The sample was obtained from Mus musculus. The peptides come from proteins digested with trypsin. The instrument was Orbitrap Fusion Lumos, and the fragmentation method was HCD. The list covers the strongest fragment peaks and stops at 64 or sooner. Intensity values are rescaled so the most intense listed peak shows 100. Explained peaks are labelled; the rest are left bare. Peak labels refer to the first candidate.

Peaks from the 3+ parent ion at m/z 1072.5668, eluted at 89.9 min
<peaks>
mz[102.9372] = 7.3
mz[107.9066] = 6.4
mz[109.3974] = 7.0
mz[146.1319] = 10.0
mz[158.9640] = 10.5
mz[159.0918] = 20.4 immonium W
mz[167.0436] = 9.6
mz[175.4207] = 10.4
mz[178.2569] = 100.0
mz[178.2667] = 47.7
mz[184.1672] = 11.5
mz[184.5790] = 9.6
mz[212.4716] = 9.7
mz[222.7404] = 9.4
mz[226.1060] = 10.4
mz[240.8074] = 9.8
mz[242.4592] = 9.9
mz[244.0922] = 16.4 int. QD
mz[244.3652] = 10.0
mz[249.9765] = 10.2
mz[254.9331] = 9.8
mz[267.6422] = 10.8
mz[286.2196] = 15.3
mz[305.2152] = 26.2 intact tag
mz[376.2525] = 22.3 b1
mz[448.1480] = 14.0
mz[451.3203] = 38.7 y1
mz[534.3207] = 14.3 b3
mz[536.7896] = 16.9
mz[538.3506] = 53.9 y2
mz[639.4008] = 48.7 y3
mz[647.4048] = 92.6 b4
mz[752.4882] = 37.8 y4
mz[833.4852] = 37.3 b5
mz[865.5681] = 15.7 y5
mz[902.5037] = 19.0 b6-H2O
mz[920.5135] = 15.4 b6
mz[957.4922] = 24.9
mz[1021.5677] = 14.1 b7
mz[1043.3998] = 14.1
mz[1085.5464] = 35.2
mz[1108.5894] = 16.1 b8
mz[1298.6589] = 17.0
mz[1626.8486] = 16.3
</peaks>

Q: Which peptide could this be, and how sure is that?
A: (tmtpro)-ATGLWSTSLQDVGVNGQC(cam)GDILTSK(tmtpro) (almost certain, 99%)

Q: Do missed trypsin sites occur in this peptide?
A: Count: 0.

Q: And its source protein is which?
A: FH1/FH2 domain-containing protein 3 (Fhod3, Q76LL6), residues 809 to 833.